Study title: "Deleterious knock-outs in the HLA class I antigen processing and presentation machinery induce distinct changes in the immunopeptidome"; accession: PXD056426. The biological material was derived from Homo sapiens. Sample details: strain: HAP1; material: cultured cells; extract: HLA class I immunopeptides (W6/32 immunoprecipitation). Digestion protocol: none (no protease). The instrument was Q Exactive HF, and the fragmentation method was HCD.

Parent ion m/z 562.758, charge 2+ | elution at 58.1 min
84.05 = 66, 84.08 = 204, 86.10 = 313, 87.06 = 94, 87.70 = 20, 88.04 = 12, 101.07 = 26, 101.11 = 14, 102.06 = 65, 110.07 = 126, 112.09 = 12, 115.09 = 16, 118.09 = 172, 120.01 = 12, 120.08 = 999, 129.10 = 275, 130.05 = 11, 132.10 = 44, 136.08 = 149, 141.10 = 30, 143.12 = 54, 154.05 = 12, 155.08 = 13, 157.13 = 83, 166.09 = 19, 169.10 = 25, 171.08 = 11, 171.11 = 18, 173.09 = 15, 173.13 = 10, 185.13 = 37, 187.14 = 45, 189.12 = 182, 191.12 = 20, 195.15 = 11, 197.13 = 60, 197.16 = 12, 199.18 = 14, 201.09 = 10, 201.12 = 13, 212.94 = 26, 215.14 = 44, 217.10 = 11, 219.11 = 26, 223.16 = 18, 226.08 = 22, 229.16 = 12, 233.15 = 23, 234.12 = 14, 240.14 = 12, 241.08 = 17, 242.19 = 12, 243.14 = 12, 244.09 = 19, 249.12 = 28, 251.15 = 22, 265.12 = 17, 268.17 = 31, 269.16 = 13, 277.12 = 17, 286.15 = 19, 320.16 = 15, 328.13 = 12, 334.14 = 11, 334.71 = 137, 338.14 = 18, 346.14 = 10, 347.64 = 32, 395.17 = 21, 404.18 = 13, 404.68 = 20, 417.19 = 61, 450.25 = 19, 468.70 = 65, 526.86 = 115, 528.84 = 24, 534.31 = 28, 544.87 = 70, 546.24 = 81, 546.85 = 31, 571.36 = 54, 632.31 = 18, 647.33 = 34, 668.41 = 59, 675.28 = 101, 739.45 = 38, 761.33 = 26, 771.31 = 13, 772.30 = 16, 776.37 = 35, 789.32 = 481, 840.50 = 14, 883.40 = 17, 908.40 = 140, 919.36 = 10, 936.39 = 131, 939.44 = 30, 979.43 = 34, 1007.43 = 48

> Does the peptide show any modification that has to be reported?
Nope.

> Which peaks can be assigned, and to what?
84.05 [E-H2O immonium] | 87.06 [N immonium] | 102.06 [E immonium] | 112.09 [R-NH3 immonium] | 118.09 [y1] | 120.08 [F immonium] | 171.11 [y2-H2O] | 189.12 [y2] | 191.12 [int(FA-CO)] | 219.11 [int(FA)] | 226.08 [int(EN-H2O)] | 244.09 [int(EN)] | 286.15 [b2] | 338.14 [b5++] | 395.17 [b6++] | 417.19 [b3] | 468.70 [b7++] | 546.24 [b4] | 675.28 [b5] | 761.33 [a6] | 771.31 [b6-H2O] | 772.30 [b6-NH3] | 789.32 [b6] | 908.40 [a7] | 919.36 [b7-NH3] | 936.39 [b7] | 979.43 [a8] | 1007.43 [b8]

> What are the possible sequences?
REMEENFAV [0.99]

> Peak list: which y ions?
y1 and y2.

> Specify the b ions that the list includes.
b2, b3, b4, b5, b6, b7 and b8.

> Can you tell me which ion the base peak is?
m/z 120.08 is due to F immonium, that is, the immonium ion of phenylalanine.

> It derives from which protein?
Vimentin (VIM, P08670), residues 345 to 353.